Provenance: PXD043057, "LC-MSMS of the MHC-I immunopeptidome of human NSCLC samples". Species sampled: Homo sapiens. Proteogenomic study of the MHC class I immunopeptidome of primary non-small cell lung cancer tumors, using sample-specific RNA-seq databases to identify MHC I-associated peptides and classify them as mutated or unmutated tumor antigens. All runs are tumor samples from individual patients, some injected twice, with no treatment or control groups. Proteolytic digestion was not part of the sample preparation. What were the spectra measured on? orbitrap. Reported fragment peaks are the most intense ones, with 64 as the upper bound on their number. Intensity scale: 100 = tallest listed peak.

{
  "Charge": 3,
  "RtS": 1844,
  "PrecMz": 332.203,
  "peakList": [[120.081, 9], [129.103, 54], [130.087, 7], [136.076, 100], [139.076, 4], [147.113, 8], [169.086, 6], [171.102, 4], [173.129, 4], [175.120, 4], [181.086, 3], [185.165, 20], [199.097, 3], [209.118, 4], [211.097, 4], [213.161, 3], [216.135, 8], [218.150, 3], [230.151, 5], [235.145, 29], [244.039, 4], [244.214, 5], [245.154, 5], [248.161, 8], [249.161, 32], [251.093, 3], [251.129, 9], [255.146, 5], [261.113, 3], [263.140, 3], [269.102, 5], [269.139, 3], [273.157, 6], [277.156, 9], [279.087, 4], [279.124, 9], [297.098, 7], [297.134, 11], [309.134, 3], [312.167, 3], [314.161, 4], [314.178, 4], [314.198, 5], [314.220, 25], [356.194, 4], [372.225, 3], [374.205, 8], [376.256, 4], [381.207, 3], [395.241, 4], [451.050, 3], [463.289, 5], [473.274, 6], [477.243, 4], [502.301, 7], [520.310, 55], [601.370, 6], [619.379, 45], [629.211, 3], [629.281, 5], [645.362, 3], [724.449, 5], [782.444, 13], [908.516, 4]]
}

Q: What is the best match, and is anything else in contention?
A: VLYVGSKTK
Chance of being right: 99%

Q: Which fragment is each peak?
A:
y1+: 147.113
y2+: 248.161
y3+: 376.256
y4+: 463.289
y5+: 520.310
y6+: 619.379
y7+: 782.444
b2+: 213.161
y1-H2O+: 129.103
y1-NH3+: 130.087
y2-H2O+: 230.151
y5-H2O+: 502.301
y6-H2O+: 601.370
a2+: 185.165
internal-SK: 216.135
internal-YV-CO: 235.145
internal-LY-CO: 249.161
internal-GSK-H2O: 255.146
internal-YV: 263.140
internal-GSK: 273.157
internal-LY: 277.156
internal-VGSK: 372.225
internal-GSKT: 374.205
imm. Y: 136.076

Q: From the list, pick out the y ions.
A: y1, y2, y3, y4, y5, y6 and y7.

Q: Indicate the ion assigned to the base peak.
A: That's imm. Y at m/z 136.076, in other words the immonium ion of tyrosine.

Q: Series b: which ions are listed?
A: b2.

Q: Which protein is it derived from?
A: Alpha-synuclein (SNCA, P37840), residues 37 to 45.